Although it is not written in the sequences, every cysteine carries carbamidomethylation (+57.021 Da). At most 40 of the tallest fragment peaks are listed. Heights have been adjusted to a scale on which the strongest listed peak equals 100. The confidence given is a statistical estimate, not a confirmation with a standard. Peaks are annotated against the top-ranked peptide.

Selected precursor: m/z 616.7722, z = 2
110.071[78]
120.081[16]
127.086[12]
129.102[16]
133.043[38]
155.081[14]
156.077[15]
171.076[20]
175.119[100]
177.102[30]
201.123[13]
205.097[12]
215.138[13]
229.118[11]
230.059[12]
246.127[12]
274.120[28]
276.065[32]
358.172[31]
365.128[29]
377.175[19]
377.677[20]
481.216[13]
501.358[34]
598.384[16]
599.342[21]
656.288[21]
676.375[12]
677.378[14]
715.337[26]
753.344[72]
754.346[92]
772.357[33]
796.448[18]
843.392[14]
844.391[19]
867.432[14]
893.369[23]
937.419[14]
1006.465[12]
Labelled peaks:
m/z 156.08: y1 +H
m/z 481.22: y4 +HTS
m/z 844.39: y7 +SYL
m/z 276.07: b2 +CD
m/z 133.04: a1
m/z 110.07: imm. H
Peptide call: CDLSYLHTSH 0.60

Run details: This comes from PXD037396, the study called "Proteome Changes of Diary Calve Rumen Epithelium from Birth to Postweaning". The biological source of the sample is Bos taurus. The study follows how the rumen epithelium of dairy calves changes in protein make-up from birth to after weaning. Male Holstein calves were sampled at day 0, 30, 60 and 90 of age, five per age. Their rumen epithelium was profiled by label-free shotgun proteomics. Recorded for this sample: strain: Holstein; material: rumen epithelium. The protein sample was treated with trypsin for digestion. Mass spectrometer Q Exactive HF, fragmentation HCD.